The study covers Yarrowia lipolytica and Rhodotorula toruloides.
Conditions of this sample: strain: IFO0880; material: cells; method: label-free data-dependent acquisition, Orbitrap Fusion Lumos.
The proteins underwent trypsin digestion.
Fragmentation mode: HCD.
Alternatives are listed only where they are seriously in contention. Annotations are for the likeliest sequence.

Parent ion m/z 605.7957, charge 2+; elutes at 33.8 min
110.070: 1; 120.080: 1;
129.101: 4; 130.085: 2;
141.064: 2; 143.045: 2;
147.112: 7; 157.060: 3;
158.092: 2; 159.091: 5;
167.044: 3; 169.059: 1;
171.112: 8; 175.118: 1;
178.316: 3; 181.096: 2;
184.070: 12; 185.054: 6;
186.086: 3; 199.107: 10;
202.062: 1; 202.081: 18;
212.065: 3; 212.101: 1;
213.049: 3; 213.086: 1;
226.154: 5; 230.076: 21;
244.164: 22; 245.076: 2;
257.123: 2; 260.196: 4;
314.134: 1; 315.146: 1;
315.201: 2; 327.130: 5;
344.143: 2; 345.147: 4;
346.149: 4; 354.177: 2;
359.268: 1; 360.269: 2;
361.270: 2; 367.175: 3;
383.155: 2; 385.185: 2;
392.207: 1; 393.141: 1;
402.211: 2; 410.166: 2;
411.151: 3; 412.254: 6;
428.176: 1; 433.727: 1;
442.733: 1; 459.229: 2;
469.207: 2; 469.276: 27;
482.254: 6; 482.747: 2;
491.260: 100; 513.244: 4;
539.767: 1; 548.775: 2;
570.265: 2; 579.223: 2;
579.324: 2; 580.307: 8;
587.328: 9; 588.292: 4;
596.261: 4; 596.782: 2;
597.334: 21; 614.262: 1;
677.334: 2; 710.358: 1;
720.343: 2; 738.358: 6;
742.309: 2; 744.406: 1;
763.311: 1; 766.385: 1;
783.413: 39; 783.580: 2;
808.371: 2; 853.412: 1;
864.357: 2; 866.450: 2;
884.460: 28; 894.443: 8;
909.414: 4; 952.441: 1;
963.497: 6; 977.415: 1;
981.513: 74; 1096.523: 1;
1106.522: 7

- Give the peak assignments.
  y1-H2O at 129.101; y1-NH3 at 130.085; y1 at 147.112; int QG-CO at 158.092; immonium W at 159.091; int PT-CO at 171.112; int PT-H2O at 181.096; int QG at 186.086; int PT at 199.107; a2 at 202.081; b2-H2O at 212.065; b2-NH3 at 213.049; int DP at 213.086; y2-H2O at 226.154; b2 at 230.076; y2 at 244.164; int DPT at 314.134; int WQ at 315.146; y3 at 315.201; b3 at 327.130; int QGPA at 354.177; int PTW-H2O at 367.175; int PTW at 385.185; y7^2 at 392.207; b4-H2O at 410.166; b4-NH3 at 411.151; y4 at 412.254; b4 at 428.176; y8-H2O^2 at 433.727; y8^2 at 442.733; y5 at 469.276; y9-H2O^2 at 482.254; y9-NH3^2 at 482.747; y9^2 at 491.260; int PTWQ at 513.244; y10-H2O^2 at 539.767; y10^2 at 548.775; int PTWQG at 570.265; y6-NH3 at 580.307; p-H2O^2 at 596.782; y6 at 597.334; b5 at 614.262; b6 at 742.309; y7-NH3 at 766.385; y7 at 783.413; y8-H2O at 866.450; y8 at 884.460; y9-H2O at 963.497; y9 at 981.513

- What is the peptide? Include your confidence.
  NDPTWQGPAPK
Assignment confidence: firm
Other candidates: none

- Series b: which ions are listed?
  b2, b3, b4, b5 and b6.

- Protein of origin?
  malate synthase (Rt10032_c12g4845, A0A511KKB6, Rhodotorula toruloides), residues 352 to 362 (not unique: other genes encoding it, 3).